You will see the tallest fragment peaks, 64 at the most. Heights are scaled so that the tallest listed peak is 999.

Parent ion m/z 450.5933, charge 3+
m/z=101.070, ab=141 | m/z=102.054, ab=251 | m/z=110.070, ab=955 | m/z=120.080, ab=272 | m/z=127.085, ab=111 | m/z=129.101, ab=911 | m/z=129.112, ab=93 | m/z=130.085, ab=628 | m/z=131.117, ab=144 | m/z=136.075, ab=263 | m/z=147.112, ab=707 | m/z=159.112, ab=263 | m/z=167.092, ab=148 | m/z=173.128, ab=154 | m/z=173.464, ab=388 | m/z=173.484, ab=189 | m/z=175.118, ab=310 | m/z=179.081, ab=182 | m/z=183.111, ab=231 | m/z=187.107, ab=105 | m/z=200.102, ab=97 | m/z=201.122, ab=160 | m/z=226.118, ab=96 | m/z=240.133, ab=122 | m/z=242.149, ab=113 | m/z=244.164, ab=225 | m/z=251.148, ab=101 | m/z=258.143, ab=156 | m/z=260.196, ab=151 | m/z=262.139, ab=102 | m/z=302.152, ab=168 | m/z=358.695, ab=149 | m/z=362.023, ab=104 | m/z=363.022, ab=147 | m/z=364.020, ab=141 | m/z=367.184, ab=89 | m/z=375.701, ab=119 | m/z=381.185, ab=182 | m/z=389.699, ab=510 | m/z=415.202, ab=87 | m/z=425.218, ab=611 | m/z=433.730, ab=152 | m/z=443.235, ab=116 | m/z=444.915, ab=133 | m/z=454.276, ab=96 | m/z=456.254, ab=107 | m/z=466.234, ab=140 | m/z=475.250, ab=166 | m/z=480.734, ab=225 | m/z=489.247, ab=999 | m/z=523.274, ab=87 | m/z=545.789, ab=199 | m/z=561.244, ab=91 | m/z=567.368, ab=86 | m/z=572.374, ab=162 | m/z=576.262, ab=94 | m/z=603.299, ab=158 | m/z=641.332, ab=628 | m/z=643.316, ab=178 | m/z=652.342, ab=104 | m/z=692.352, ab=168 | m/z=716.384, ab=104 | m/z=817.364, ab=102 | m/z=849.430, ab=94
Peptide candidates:
#1 (cam)-RLEANHAQLIK (prob. 0.60)
#2 RLE(cam)ANHAQLIK (prob. 0.10)
The doubt is over which residue is modified.
What each peak is for the leading candidate:
mz,ion
101.07,imm. Q
102.05,imm. E
110.07,imm. H
129.10,y1-18
129.11,imm. R
130.09,y1-17
147.11,y1
200.10,internal AQ
242.15,internal QL
260.20,y2
381.19,b6-17^2+
389.70,b6^2+
425.22,b7^2+
444.92,precursor-17^3+
456.25,b3
480.73,b8-17^2+
489.25,b8^2+
545.79,b9^2+
572.37,y5
641.33,b5
849.43,b7

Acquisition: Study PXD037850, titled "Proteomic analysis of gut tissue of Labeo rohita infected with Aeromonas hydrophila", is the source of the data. The origin of the sample is Labeo rohita. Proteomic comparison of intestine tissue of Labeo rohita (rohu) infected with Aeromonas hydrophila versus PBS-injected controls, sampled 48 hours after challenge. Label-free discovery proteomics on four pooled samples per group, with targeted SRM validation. Sample details: material: intestine tissue; treatment: vehicle (PBS injection); time: 48 hours post infection. Protease for the digest: trypsin. MS instrument: Orbitrap Fusion | fragmentation: HCD.